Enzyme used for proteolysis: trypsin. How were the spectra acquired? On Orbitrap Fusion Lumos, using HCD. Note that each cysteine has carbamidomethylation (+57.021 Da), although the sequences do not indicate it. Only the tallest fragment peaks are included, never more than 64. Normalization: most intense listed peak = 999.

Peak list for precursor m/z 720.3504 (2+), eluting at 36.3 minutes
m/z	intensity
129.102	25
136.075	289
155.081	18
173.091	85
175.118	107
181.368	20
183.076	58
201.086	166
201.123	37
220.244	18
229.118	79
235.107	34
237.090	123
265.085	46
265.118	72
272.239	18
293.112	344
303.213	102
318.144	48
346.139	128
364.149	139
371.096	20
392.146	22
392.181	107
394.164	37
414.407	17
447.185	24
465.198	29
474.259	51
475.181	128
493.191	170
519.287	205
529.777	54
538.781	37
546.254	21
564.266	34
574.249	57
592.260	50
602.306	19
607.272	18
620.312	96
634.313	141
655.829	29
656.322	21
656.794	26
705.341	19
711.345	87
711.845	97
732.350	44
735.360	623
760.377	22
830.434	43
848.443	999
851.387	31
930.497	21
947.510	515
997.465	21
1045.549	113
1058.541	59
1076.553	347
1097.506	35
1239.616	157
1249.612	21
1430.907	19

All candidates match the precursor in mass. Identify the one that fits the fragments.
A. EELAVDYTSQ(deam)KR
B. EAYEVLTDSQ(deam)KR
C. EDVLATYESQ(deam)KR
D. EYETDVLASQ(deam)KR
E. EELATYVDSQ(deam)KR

B
b and y ions matched in the spectrum: 4 for A, 18 for B, 4 for C, 5 for D and 5 for E.

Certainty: 0.98
Fragment assignments:
848.443	y7
735.360	y6
947.510	y8
1076.553	y9
293.112	internal-YE
136.075	Imm-Y
519.287	y4
493.191	b4
201.086	b2
1239.616	y10
634.313	y5
364.149	b3
346.139	b3-18
475.181	b4-18
175.118	y1
392.181	internal-YEV
303.213	y2
711.845	p-17^2+
620.312	y10^2+
711.345	p-18^2+
173.091	a2
229.118	internal-EV
265.118	internal-YE-28
1058.541	y9-18
183.076	b2-18
574.249	b5-18
529.777	y9-18^2+
474.259	y8^2+
592.260	b5
830.434	y7-18
538.781	y9^2+
201.123	internal-EV-28
235.107	internal-AY
564.266	a5
655.829	y11^2+
465.198	a4
705.341	b6